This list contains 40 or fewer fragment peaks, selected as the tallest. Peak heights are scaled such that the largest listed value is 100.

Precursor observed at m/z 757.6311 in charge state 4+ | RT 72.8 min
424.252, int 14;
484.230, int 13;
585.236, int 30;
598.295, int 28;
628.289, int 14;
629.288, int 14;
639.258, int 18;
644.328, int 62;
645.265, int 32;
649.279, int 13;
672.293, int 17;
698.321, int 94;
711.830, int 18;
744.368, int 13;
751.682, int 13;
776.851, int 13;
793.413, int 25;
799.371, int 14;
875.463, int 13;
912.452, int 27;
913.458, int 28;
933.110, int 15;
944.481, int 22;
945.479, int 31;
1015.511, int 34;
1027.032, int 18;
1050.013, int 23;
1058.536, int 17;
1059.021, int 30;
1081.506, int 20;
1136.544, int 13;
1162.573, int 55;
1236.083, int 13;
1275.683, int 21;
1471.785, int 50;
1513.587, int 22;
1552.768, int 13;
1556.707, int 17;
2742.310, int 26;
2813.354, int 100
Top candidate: TLADNFHIPATNM[+15.9949]NPVIFAGDKPGQNTK - 90%
Formula: C133H207N37O42S
Calculated mass: 3026.4920 Da
Precursor mass error: +1.1 ppm
Bonds covered: 10 of 27
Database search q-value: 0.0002
Observed mass: 3026.495 Da
Fragment matches:
- 644.328: y6
- 944.481: y9
- 1015.511: y10
- 1162.573: y11
- 1471.785: y14
- 793.413: y15²⁺
- 1058.536: y20²⁺
- 2742.310: y25
- 2813.354: y26
- 799.371: b7
- 912.452: b8
- 1556.707: b14
- 1050.013: y20-NH3²⁺
- 424.252: int. NPVI
- 645.265: int. PATNM[+15.9949]N
- 913.458: b8+i

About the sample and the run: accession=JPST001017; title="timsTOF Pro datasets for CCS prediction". Sample species: Escherichia coli. Sample conditions: run type: fraction series; extract: tryptic digest, SCX StageTip fractionation; fraction: SCX fraction 2. The peptides come from proteins digested with trypsin. Source instrument: timsTOF Pro.